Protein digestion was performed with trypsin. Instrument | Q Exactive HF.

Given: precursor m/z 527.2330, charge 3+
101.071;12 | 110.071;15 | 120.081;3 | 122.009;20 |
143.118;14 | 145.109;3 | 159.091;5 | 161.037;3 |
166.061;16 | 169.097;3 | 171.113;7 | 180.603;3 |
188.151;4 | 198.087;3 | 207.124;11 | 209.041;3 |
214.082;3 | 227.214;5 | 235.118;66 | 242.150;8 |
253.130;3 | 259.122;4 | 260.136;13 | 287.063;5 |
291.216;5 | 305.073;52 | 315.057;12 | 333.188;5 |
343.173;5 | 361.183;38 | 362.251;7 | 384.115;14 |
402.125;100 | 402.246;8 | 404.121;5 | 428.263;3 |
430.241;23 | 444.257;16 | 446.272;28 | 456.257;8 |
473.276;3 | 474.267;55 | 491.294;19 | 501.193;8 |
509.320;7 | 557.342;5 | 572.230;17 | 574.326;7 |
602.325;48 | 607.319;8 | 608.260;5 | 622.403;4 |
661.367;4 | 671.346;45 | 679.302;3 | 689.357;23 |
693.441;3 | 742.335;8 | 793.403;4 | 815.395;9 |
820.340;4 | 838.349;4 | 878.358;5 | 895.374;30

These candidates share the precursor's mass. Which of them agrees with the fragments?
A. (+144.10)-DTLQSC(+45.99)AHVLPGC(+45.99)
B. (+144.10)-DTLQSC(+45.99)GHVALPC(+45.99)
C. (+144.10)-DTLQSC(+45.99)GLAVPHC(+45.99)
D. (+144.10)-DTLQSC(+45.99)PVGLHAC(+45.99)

C fits best. In terms of matched b and y ions, the counts are 7 for A, 8 for B, 12 for C and 7 for D.

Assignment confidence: almost certain
Ions assigned: 101.071 (Q immonium); 110.071 (H immonium); 143.118 (int(GL-CO)); 145.109 (tag ion); 171.113 (int(GL)); 207.124 (int(PH-CO)); 235.118 (int(PH)); 242.150 (int(LQ)); 260.136 (b1+); 287.063 (y2-H2O+); 305.073 (y2+); 333.188 (a2+); 343.173 (b2-H2O+); 361.183 (b2+); 384.115 (y3-H2O+); 402.125 (y3+); 446.272 (a3+); 456.257 (b3-H2O+); 474.267 (b3+); 501.193 (y4+); 572.230 (y5+); 574.326 (a4+); 602.325 (b4+); 661.367 (a5+); 671.346 (b5-H2O+); 689.357 (b5+); 742.335 (y7+); 820.340 (b6-H2O+); 838.349 (b6+); 895.374 (b7+)